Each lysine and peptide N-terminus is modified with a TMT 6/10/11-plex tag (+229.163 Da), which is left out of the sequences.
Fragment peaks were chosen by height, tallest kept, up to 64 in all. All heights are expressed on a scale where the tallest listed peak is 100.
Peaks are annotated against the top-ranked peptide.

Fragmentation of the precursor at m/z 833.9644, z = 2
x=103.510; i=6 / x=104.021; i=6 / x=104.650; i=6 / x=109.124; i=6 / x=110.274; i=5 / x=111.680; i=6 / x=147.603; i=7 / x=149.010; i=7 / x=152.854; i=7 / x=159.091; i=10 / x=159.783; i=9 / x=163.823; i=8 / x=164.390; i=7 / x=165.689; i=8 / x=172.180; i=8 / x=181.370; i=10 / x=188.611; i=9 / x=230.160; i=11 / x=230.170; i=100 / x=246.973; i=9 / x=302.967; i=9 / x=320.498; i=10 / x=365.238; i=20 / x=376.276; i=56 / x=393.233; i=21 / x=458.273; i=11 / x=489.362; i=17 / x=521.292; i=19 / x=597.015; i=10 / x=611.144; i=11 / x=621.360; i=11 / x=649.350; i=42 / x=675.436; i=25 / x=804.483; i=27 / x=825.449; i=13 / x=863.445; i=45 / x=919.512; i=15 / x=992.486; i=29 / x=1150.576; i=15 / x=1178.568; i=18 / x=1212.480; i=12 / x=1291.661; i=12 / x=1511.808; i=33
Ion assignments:
- 376.28: y(1) +K
- 489.36: y(2) +L
- 675.44: y(3) +W
- 804.48: y(4) +E
- 919.51: y(5) +D
- 393.23: b(1) +Y
- 521.29: b(2) +Q
- 649.35: b(3) +Q
- 863.45: b(5) +VD
- 992.49: b(6) +E
- 1178.57: b(7) +W
- 1291.66: b(8) +L
- 365.24: a(1)
- 621.36: a(3)
- 1150.58: a(7)
- 825.45: precursor-NH3(2+)
- 159.09: imm W
- 230.17: intact tag
Peptide: YQQVDEWLK (confident)
Formula: C72[13C]8H121N15[15N]2O21 | Calculated mass: 1665.9132 Da | Share of listed intensity explained: 68% | Backbone bonds with an ion: 8 of 8 | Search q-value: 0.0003 | Source protein: Nesprin-1 (SYNE1, A0A8C0SWQ7) | Residues: 3607-3615 | Species: Canis lupus

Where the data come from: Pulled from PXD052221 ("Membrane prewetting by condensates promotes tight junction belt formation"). Organism(s): Canis lupus familiaris. The sample: strain: MDCK-II. Protein cleavage by trypsin. The mass spectrometer was Orbitrap Fusion Lumos.